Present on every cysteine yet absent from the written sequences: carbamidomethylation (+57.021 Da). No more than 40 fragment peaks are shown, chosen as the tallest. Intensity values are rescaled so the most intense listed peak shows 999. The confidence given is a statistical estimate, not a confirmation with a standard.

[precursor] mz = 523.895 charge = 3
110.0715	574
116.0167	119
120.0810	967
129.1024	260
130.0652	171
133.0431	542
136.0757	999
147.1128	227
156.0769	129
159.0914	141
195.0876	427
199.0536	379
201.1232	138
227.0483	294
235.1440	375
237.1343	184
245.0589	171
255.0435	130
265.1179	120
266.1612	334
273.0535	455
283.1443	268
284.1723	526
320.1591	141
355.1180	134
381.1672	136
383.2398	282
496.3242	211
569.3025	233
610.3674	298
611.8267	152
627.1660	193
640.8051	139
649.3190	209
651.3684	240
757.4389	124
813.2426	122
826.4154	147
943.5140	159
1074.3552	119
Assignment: unknown
Neutral mass: 1568.663 Da

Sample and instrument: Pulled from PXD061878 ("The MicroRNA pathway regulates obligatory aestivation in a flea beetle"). Organism: Psylliodes chrysocephalus. Sample conditions: material: whole body, adult females (pool of 4). Digest: trypsin. These are HCD spectra acquired on Q Exactive.